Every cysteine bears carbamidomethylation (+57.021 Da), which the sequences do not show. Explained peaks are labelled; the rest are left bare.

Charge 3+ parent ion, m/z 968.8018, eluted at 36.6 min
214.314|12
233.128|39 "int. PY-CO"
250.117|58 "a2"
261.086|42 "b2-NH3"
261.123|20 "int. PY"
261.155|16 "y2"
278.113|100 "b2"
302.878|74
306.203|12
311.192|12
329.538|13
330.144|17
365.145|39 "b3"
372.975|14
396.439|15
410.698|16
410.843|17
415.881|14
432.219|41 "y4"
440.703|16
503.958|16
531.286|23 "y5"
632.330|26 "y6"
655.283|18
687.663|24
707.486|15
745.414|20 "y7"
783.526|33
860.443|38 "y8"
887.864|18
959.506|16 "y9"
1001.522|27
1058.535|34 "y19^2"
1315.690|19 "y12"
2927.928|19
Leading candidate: NYSPYYN(deam)TIDDLKDQIVDLTVGNNK with an M+1 precursor
Assignment confidence: 0.75
Other possibilities: NYSPYYNTIDDLKDQ(deam)IVDLTVGNNK with an M+1 precursor (0.15)
Protein match: Keratin, type I cytoskeletal 9 (KRT9, P35527); Position in protein: 200-224

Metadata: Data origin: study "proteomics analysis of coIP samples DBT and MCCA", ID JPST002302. Taxon: Mus musculus. Conditions of this sample: genotype: wild type; treatment: IgG control pull-down. Digestion enzyme: trypsin. Fragment spectra were generated by HCD and measured on Q Exactive.